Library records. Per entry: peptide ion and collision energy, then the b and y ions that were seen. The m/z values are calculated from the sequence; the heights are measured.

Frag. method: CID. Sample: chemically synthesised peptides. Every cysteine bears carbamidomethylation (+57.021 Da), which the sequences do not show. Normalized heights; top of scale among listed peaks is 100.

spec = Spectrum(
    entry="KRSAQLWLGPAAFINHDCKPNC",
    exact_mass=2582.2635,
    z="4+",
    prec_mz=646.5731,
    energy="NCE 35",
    msms={191.115: (1, "b5+++"), 222.140: (1, "b4++"), 285.203: (3, "b2"), 286.169: (1, "b5++"), 293.091: (1, "y2"), 328.531: (1, "b8+++"), 342.711: (2, "b6++"), 347.538: (1, "b9+++"), 348.804: (1, "y8+++"), 372.235: (1, "b3"), 386.499: (1, "y9+++"), 390.144: (4, "y3"), 397.152: (1, "y6++"), 403.568: (1, "b11+++"), 427.247: (4, "b12+++"), 435.522: (10, "y10+++"), 435.751: (10, "b7++"), 443.272: (1, "b4"), 459.201: (1, "y11+++"), 465.681: (2, "y7++"), 476.270: (1, "b13+++"), 492.293: (21, "b8++"), 513.965: (1, "b14+++"), 518.239: (1, "y4"), 520.804: (11, "b9++"), 522.703: (1, "y8++"), 534.238: (6, "y14+++"), 551.979: (1, "b15+++"), 569.330: (4, "b10++"), 571.331: (4, "b5"), 579.245: (2, "y9++"), 597.665: (3, "b16+++"), 604.849: (2, "b11++"), 633.959: (2, "y16+++"), 636.008: (3, "b17+++"), 640.367: (1, "b12++"), 652.779: (3, "y10++"), 671.654: (1, "y17+++"), 678.270: (5, "y5"), 684.415: (8, "b6"), 688.298: (7, "y11++"), 689.351: (2, "b18+++"), 713.901: (2, "b13++"), 714.340: (2, "y18+++"), 723.816: (3, "y12++"), 732.049: (2, "b19+++"), 738.019: (1, "y19+++"), 764.400: (4, "b20+++"), 770.443: (2, "b14++"), 772.343: (50, "y13++"), 793.297: (5, "y6"), 800.853: (100, "y14++"), 802.415: (19, "b21+++"), 819.063: (3, "y21+++"), 827.465: (2, "b15++"), 857.395: (42, "y15++"), 870.494: (6, "b7"), 930.356: (1, "y7"), 950.435: (6, "y16++"), 953.508: (1, "b17++"), 983.578: (4, "b8"), 1006.977: (1, "y17++"), 1033.523: (1, "b18++"), 1040.600: (4, "b9"), 1044.399: (2, "y8"), 1071.006: (1, "y18++"), 1097.571: (1, "b19++"), 1106.525: (1, "y19++"), 1137.653: (1, "b10"), 1157.483: (1, "y9"), 1208.690: (1, "b11"), 1304.551: (1, "y10"), 1375.588: (1, "y11"), 1426.795: (1, "b13"), 1446.625: (1, "y12")}
)

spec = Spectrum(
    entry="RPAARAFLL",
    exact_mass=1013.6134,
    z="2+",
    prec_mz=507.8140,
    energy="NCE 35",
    msms={198.621: (1, "b4++"), 245.186: (8, "y2"), 254.161: (3, "b2"), 276.672: (13, "b5++"), 312.190: (4, "b6++"), 325.198: (1, "b3"), 385.725: (16, "b7++"), 392.254: (1, "y3"), 396.235: (4, "b4"), 429.763: (23, "y8++"), 442.267: (65, "b8++"), 463.292: (1, "y4"), 552.336: (2, "b5"), 619.393: (1, "y5"), 623.374: (1, "b6"), 690.430: (3, "y6"), 761.467: (9, "y7"), 770.442: (1, "b7"), 858.520: (100, "y8"), 883.526: (1, "b8")}
)

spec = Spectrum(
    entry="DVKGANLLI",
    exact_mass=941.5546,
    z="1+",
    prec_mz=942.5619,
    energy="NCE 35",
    msms={343.198: (2, "b3"), 358.270: (1, "y3"), 400.219: (2, "b4"), 471.256: (10, "b5"), 472.313: (1, "y4"), 543.350: (1, "y5"), 585.299: (9, "b6"), 600.372: (2, "y6"), 698.383: (47, "b7"), 728.466: (40, "y7"), 811.467: (100, "b8"), 827.535: (55, "y8")}
)

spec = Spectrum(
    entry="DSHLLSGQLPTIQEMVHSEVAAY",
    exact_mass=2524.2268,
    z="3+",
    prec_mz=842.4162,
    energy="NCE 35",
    msms={253.118: (3, "y2"), 324.155: (5, "y3"), 327.166: (1, "b6++"), 340.125: (1, "b3"), 423.224: (3, "y4"), 438.217: (1, "y8++"), 453.209: (2, "b4"), 476.248: (1, "b9++"), 503.737: (1, "y9++"), 524.775: (2, "b10++"), 552.266: (2, "y5"), 566.293: (4, "b5"), 568.258: (1, "y10++"), 575.299: (2, "b11++"), 631.841: (4, "b12++"), 632.287: (4, "y11++"), 639.298: (2, "y6"), 653.325: (3, "b6"), 695.870: (17, "b13++"), 710.347: (4, "b7"), 739.353: (5, "y13++"), 760.391: (13, "b14++"), 776.357: (25, "y7"), 844.422: (1, "y15++"), 875.426: (9, "y8"), 875.446: (9, "b16++"), 908.451: (1, "y16++"), 936.962: (3, "y17++"), 943.975: (6, "b17++"), 951.489: (9, "b9"), 980.478: (3, "y18++"), 987.491: (5, "b18++"), 1006.466: (3, "y9"), 1048.542: (4, "b10"), 1052.012: (64, "b19++"), 1093.562: (4, "y20++"), 1101.547: (99, "b20++"), 1135.509: (2, "y10"), 1137.065: (100, "b21++"), 1149.590: (5, "b11"), 1172.584: (58, "b22++"), 1205.607: (2, "y22++"), 1262.674: (2, "b12"), 1263.567: (2, "y11"), 1376.651: (1, "y12"), 1390.733: (1, "b13"), 1477.699: (1, "y13"), 1519.775: (1, "b14"), 1574.752: (1, "y14"), 1650.816: (1, "b15")}
)

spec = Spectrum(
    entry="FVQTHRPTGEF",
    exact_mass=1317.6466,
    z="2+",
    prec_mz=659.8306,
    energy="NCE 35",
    msms={247.144: (6, "b2"), 295.129: (1, "y2"), 307.158: (1, "b5++"), 352.150: (1, "y3"), 375.203: (7, "b3"), 385.209: (9, "b6++"), 422.209: (3, "y7++"), 433.735: (1, "b7++"), 453.198: (1, "y4"), 472.733: (3, "y8++"), 476.250: (4, "b4"), 484.259: (8, "b8++"), 512.770: (8, "b9++"), 536.762: (14, "y9++"), 550.251: (42, "y5"), 577.291: (100, "b10++"), 586.296: (43, "y10++"), 613.309: (12, "b5"), 706.352: (38, "y6"), 769.410: (53, "b6"), 843.411: (42, "y7"), 866.463: (1, "b7"), 944.458: (53, "y8"), 967.511: (2, "b8"), 1024.532: (2, "b9"), 1072.517: (26, "y9"), 1153.575: (1, "b10"), 1171.585: (1, "y10")}
)

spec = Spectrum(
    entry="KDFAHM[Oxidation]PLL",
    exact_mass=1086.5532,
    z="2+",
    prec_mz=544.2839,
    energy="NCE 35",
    msms={244.129: (5, "b2"), 245.186: (4, "y2"), 300.150: (4, "b5++"), 342.239: (18, "y3"), 349.189: (1, "y6++"), 373.668: (2, "b6++"), 391.198: (2, "b3"), 422.195: (5, "b7++"), 462.235: (4, "b4"), 478.737: (100, "b8++"), 489.274: (12, "y4"), 599.294: (15, "b5"), 626.333: (4, "y5"), 697.370: (2, "y6"), 746.329: (28, "b6"), 843.382: (2, "b7"), 844.439: (8, "y7"), 956.466: (3, "b8"), 959.466: (21, "y8")}
)

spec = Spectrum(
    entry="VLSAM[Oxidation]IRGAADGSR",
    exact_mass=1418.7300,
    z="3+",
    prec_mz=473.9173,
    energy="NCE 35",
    msms={160.090: (1, "y3++"), 175.119: (1, "y1"), 213.160: (8, "b2"), 253.122: (1, "y5++"), 262.151: (1, "y2"), 300.192: (1, "b3"), 317.151: (1, "y7++"), 319.172: (1, "y3"), 371.229: (1, "b4"), 394.228: (1, "b7++"), 395.202: (1, "y8++"), 434.199: (1, "y4"), 451.744: (2, "y9++"), 458.258: (1, "b9++"), 493.776: (1, "b10++"), 505.237: (1, "y5"), 518.264: (1, "b5"), 525.261: (1, "y10++"), 551.290: (1, "b11++"), 560.780: (3, "y11++"), 576.274: (1, "y6"), 579.800: (1, "b12++"), 604.296: (100, "y12++"), 631.348: (1, "b6"), 633.295: (1, "y7"), 660.838: (7, "y13++"), 787.449: (1, "b7"), 789.396: (1, "y8"), 844.471: (1, "b8"), 915.508: (1, "b9")}
)

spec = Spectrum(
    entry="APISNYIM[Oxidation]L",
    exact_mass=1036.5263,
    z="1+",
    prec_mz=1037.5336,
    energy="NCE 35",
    msms={369.213: (2, "b4"), 392.221: (11, "y3"), 483.256: (16, "b5"), 555.285: (9, "y4"), 646.320: (76, "b6"), 669.328: (9, "y5"), 756.360: (26, "y6"), 759.404: (100, "b7"), 869.444: (6, "y7"), 906.439: (63, "b8"), 966.496: (10, "y8")}
)

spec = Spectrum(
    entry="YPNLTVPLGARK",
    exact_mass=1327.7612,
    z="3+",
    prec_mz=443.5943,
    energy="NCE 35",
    msms={147.113: (3, "y1"), 187.629: (1, "y3++"), 216.140: (4, "y4++"), 261.123: (11, "b2"), 272.682: (1, "y5++"), 303.214: (4, "y2"), 321.208: (100, "y6++"), 370.742: (6, "y7++"), 374.251: (5, "y3"), 375.166: (3, "b3"), 421.266: (15, "y8++"), 431.272: (57, "y4"), 477.808: (13, "y9++"), 488.250: (5, "b4"), 534.830: (48, "y10++"), 544.357: (16, "y5"), 583.356: (98, "y11++"), 589.298: (8, "b5"), 591.835: (2, "b11++"), 641.409: (32, "y6"), 688.366: (40, "b6"), 740.478: (2, "y7"), 785.419: (1, "b7"), 841.525: (2, "y8"), 898.503: (1, "b8"), 954.609: (1, "y9"), 955.525: (1, "b9"), 1068.652: (1, "y10")}
)

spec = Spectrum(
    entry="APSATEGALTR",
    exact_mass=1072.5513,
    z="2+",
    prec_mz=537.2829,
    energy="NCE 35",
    msms={169.097: (5, "b2"), 175.119: (2, "y1"), 256.129: (9, "b3"), 259.158: (1, "y5++"), 276.167: (7, "y2"), 327.166: (9, "b4"), 374.203: (4, "y7++"), 389.251: (11, "y3"), 428.214: (8, "b5"), 453.238: (3, "y9++"), 460.288: (9, "y4"), 501.764: (100, "y10++"), 517.309: (45, "y5"), 557.257: (10, "b6"), 614.278: (3, "b7"), 646.352: (36, "y6"), 685.315: (3, "b8"), 747.400: (53, "y7"), 798.399: (4, "b9"), 818.437: (21, "y8"), 899.447: (1, "b10"), 905.469: (47, "y9"), 1002.521: (1, "y10")}
)